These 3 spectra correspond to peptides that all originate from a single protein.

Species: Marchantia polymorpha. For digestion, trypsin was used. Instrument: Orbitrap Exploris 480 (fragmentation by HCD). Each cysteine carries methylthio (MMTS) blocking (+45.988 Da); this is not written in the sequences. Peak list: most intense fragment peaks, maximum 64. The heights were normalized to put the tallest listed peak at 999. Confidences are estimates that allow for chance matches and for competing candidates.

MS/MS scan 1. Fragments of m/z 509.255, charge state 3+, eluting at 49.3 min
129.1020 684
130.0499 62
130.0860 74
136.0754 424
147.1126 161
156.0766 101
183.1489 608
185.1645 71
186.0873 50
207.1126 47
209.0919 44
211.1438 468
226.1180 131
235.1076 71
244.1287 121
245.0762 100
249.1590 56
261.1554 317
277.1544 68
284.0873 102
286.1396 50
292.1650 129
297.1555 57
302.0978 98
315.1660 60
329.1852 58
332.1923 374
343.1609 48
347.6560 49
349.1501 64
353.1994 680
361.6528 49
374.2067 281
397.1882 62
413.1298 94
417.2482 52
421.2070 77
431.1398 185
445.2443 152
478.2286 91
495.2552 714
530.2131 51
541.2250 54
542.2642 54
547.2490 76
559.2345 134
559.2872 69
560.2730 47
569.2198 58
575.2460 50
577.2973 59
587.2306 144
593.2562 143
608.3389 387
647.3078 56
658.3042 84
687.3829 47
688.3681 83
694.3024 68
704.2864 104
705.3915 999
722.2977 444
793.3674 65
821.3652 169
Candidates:
1) YKEGDEVPLYANK [99%]
Annotation: 705.3915 [y6], 495.2552 [y4], 129.1020 [y1-H2O], 353.1994 [y6^2], 183.1489 [int PL-CO], 211.1438 [int PL], 722.2977 [b6], 136.0754 [imm. Y], 608.3389 [y5], 332.1923 [y3], 261.1554 [y2], 374.2067 [int PLY], 431.1398 [int EGDE], 821.3652 [b7], 147.1126 [y1], 445.2443 [int PLYA], 593.2562 [b5], 292.1650 [b2], 244.1287 [y2-NH3], 704.2864 [b6-H2O], 284.0873 [int EGD-H2O], 245.0762 [int DE], 302.0978 [int EGD], 478.2286 [b4], 688.3681 [y6-NH3], 421.2070 [b3], 130.0860 [y1-NH3], 235.1076 [int YA], 559.2872 [int PLYAN], 277.1544 [int LY], 694.3024 [a6], 793.3674 [a7], 349.1501 [int YAN], 315.1660 [y3-NH3], 249.1590 [int LY-CO], 186.0873 [int AN], 575.2460 [b5-H2O], 361.6528 [b6^2], 207.1126 [int YA-CO]

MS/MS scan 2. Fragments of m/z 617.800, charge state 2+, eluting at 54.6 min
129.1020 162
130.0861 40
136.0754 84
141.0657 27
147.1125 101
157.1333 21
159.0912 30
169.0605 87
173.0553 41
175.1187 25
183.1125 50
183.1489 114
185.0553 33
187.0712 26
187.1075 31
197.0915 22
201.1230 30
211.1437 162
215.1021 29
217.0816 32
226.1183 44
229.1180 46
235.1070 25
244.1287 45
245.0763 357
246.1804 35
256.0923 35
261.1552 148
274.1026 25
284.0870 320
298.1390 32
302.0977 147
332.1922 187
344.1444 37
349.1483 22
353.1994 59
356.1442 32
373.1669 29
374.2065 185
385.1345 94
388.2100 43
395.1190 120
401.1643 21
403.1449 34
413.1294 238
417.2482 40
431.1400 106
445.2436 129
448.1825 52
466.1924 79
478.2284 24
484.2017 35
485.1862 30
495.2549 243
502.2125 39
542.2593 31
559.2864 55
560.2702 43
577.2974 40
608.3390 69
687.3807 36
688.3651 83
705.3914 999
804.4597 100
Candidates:
1) EGDEVPLYANK [99%]
Annotation: 705.3914 [y6], 245.0763 [int DE], 284.0870 [b3-H2O], 495.2549 [y4], 413.1294 [b4-H2O], 332.1922 [y3], 374.2065 [int PLY], 129.1020 [y1-H2O], 211.1437 [int PL], 261.1552 [y2], 302.0977 [b3], 445.2436 [int PLYA], 183.1489 [int PL-CO], 431.1400 [b4], 147.1125 [y1], 804.4597 [y7], 169.0605 [b2-H2O], 136.0754 [imm. Y], 688.3651 [y6-NH3], 608.3390 [y5], 353.1994 [y6^2], 559.2864 [int PLYAN], 229.1180 [int EV], 244.1287 [y2-NH3], 173.0553 [int GD], 130.0861 [y1-NH3], 344.1444 [int DEV], 403.1449 [a4], 217.0816 [int DE-CO], 201.1230 [int EV-CO], 187.0712 [b2], 235.1070 [int YA], 274.1026 [a3], 478.2284 [y4-NH3], 349.1483 [int YAN], 401.1643 [int GDEV]

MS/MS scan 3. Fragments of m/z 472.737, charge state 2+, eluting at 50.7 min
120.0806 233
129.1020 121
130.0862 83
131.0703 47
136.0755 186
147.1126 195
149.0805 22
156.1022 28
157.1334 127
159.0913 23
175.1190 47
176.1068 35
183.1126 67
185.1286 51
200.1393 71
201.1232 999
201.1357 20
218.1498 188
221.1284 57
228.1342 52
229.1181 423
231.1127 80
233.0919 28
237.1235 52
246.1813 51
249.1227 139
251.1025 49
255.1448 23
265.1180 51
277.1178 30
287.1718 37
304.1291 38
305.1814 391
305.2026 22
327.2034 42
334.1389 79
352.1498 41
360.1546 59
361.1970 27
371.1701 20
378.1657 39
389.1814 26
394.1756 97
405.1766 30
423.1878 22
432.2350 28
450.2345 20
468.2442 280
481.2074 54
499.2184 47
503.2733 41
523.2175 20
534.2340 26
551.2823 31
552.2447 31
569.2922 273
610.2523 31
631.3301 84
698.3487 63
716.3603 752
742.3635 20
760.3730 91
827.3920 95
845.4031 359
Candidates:
1) VEFTYSAK [99%]
Annotation: 201.1232 [a2], 716.3603 [y6], 229.1181 [b2], 305.1814 [y3], 845.4031 [y7], 468.2442 [y4], 569.2922 [y5], 120.0806 [imm. F], 147.1126 [y1], 218.1498 [y2], 136.0755 [imm. Y], 249.1227 [int FT], 129.1020 [y1-H2O], 827.3920 [y7-H2O], 130.0862 [y1-NH3], 231.1127 [int FT-H2O], 334.1389 [int TYS-H2O], 200.1393 [y2-H2O], 698.3487 [y6-H2O], 360.1546 [int EFT-H2O], 221.1284 [int FT-CO], 237.1235 [int TY-CO], 265.1180 [int TY], 251.1025 [int YS], 499.2184 [int FTYS], 352.1498 [int TYS], 378.1657 [int EFT], 287.1718 [y3-H2O], 551.2823 [y5-H2O], 277.1178 [int EF], 233.0919 [int YS-H2O], 423.1878 [int TYSA], 450.2345 [y4-H2O]

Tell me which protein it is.
Transmembrane 9 superfamily member (AXG93_4343s1660, A0A176VWY3).

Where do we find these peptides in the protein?
YKEGDEVPLYANK (34-46), EGDEVPLYANK (36-46), VEFTYSAK (189-196).

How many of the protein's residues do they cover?
4% coverage, from 21 of 588 residues.